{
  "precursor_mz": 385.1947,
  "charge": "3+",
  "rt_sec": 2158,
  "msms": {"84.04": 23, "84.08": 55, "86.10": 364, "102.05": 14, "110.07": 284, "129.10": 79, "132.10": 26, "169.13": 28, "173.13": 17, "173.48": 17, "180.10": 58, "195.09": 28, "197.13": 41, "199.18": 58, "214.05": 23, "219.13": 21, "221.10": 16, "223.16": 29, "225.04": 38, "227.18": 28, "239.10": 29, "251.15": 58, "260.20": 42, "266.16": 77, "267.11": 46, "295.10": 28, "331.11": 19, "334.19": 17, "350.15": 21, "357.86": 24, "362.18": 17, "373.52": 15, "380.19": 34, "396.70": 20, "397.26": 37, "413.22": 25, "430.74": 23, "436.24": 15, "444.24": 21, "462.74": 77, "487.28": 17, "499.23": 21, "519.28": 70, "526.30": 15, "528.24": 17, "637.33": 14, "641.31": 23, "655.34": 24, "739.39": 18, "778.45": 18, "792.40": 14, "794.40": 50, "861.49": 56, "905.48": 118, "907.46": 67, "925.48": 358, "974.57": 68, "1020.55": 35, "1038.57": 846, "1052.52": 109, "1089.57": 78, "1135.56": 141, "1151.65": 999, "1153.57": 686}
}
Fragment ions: precursor = 1153.57; imm L/I = 86.10; imm H = 110.07; y8 = 905.48; y9 = 1052.52; y1 = 132.10; y4 = 413.22; y6 = 655.34; y8-H2O^2+ = 444.24; b4 = 499.23; y2 = 219.13; y7^2+ = 396.70; y5 = 526.30; y6-H2O = 637.33; imm E = 102.05; y7 = 792.40
Sequence: TM(ox)IHEIGHSL - confident
Chemical formula: C49H80N14O16S; Precursor error: +2.2 ppm; Intensity explained: 31%; Bonds covered: 8 of 9; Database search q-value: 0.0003; Protein match: Pappalysin-1 (PAPPA, Q13219); Organism: Homo sapiens; Measured neutral mass: 1152.562 Da; Order taken from the database: G7-H8

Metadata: Sample species: Homo sapiens. Conditions of this sample: run type: fraction series; strain: SK-N-MC expressing HLA-A*02:01; material: cells; health: Ewing sarcoma; treatment: untreated; extract: HLA class I peptides (bb7.2 immunoprecipitation); fraction: 10. Note that the peptides were measured with no protease digestion. The data come from Orbitrap Fusion.